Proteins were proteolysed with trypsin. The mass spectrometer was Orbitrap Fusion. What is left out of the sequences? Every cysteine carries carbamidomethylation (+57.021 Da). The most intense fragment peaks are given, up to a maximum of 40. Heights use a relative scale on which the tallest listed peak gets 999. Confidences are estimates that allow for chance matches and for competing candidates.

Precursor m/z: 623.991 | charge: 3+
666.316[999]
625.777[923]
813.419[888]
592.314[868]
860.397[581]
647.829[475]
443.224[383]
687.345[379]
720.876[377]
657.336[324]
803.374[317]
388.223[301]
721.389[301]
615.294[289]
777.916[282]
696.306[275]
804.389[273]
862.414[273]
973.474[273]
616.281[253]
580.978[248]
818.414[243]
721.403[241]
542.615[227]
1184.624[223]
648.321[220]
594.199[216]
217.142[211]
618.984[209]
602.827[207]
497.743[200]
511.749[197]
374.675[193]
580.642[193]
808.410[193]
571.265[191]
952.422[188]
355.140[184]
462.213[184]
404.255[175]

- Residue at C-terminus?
  It is arginine (R).

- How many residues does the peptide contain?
  Number of residues: 16.

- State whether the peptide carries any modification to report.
  None.

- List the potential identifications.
  MIANKEPIIGHYDVNR [high, 99%]

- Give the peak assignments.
  388.223 y3 +VNR
666.316 y5 +YD
803.374 y6 +H
860.397 y7 +G
973.474 y8 +I
592.314 y10²⁺ +PI
720.876 y12²⁺ +KE
777.916 y13²⁺ +N
813.419 y14²⁺ +A
542.615 y14³⁺
687.345 b6
602.827 b11²⁺
648.321 y5-H2O
647.829 y11-H2O²⁺
443.224 int. ANKE